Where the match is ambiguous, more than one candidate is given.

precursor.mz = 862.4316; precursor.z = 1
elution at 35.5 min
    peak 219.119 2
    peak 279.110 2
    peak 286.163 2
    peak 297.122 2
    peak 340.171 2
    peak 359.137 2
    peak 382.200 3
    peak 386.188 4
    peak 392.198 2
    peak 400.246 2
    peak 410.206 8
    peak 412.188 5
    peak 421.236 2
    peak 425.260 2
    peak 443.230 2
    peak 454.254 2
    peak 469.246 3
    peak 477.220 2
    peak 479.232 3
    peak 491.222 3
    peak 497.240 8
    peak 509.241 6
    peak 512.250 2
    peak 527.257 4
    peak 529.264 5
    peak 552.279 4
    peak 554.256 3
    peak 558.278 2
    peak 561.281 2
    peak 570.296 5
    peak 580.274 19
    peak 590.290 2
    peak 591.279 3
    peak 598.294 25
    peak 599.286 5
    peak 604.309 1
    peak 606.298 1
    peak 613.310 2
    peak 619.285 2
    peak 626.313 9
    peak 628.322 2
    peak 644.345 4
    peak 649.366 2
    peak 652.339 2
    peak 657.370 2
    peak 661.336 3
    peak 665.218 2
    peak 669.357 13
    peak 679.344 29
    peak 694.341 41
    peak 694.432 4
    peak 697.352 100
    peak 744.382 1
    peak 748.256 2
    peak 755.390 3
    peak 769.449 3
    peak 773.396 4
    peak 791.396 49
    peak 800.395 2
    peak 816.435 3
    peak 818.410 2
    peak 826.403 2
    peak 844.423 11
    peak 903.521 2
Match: APPGSSTVF
Reliability: confident
Modifications: none
Chemical formula: C39H59N9O13
Calculated monoisotopic mass: 861.4232 Da
Mass error: +1.3 ppm
Intensity explained: 72%
Bonds covered: 6 of 8
Precursor neutral mass: 861.424 Da
Marked peaks: 694.341 -> y7; 791.396 -> y8; 410.206 -> b5; 497.240 -> b6; 598.294 -> b7; 697.352 -> b8; 773.396 -> y8-H2O; 392.198 -> b5-H2O; 479.232 -> b6-H2O; 580.274 -> b7-H2O; 679.344 -> b8-H2O; 469.246 -> a6; 570.296 -> a7; 669.357 -> a8; 844.423 -> parent-H2O; 529.264 -> PGSSTV internal

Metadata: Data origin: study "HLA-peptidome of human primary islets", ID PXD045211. Sample origin: Homo sapiens. Measurement was carried out with no protease digestion. MS/MS acquired on timsTOF SCP.